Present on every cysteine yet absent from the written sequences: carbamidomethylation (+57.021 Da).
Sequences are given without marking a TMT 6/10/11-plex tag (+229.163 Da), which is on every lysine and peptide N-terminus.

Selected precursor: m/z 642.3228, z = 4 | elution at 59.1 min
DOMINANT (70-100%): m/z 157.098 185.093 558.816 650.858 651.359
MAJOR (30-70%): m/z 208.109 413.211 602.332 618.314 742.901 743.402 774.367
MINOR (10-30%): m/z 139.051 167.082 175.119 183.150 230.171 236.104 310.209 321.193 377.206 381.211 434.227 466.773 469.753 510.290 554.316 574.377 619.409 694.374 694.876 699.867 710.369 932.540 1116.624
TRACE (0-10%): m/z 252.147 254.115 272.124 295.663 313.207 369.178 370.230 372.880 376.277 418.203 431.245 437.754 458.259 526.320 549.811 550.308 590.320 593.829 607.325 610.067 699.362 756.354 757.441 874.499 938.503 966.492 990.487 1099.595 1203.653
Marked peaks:
- 157.098: internal PS-CO
- 167.082: internal PS-H2O
- 175.119: y1
- 185.093: internal PS
- 230.171: whole tag
- 254.115: internal PSS-H2O
- 272.124: internal PSS
- 310.209: y3^2
- 369.178: internal PSPS
- 370.230: b2-CH4SO
- 372.880: y8^3
- 377.206: b1
- 434.227: b2
- 458.259: y6-NH3^2
- 466.773: y6^2
- 510.290: y7^2
- 549.811: y8-H2O^2
- 550.308: y8-NH3^2
- 554.316: b4-CH4SO
- 558.816: y8^2
- 590.320: a4
- 602.332: y9^2
- 618.314: b4
- 619.409: y3
- 650.858: y10^2
- 651.359: y10^2 13C
- 694.374: y11^2
- 694.876: y11^2 13C
- 742.901: y12^2
- 743.402: y12^2 13C
- 774.367: b6-H3PO4
- 932.540: y6
- 1099.595: y8-NH3
- 1116.624: y8
- 1203.653: y9
Peptide matches:
1) M(ox)GPSSS(ph)PIPSPSPSPTDSKR: highly likely, 85%
2) M(ox)GPSS(ph)SPIPSPSPSPTDSKR: less likely, 10%
Molecular formula: C100[13C]8H179N26[15N]2O39PS
Matched intensity: 73%
Backbone bonds with an ion: 12 of 19
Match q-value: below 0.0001
Taxon: Mus musculus

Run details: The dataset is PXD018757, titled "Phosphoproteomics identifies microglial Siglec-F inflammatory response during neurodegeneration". The sample is from Mus musculus. Sample conditions: method: TMT labelled, phosphopeptide enrichment, LC-MS/MS. The protein sample was treated with trypsin for digestion. Note that fragmentation was by HCD.